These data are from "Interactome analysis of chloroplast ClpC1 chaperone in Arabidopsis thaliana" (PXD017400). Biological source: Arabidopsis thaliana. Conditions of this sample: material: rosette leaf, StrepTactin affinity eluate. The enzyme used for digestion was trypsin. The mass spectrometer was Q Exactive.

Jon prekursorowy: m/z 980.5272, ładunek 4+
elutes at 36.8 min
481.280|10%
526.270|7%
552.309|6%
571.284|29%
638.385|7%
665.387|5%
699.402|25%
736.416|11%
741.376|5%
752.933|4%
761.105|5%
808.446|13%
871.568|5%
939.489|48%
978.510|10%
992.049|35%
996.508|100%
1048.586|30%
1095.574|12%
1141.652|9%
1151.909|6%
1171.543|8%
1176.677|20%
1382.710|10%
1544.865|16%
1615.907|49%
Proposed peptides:
  GPNGLSPEILKPDLIAPGVNILAAWTDAVGPTGLPSDPR: probable
Modified residues: none; Share of listed intensity explained: 75%; Bonds covered: 12 of 38; From protein: Subtilisin-like protease SBT1.6 (SBT1.6, O49607); Location: 489-527; Measured neutral mass: 3918.080 Da; Order not shown by the fragments: G1-S6, P7-L10, K11-I15, P17-N20, L22-W25, T26-A28, P31-T32, G33-L34, P35-R39
Matched peaks: 526.27 is b6 | 571.28 is y5 | 741.38 is y7 | 808.45 is b16(2+) | 939.49 is y9 | 978.51 is b10 | 992.05 is b20(2+) | 996.51 is y10 | 1048.59 is b21(2+) | 1095.57 is y11 | 1382.71 is y14 | 1544.87 is b15 | 1615.91 is b16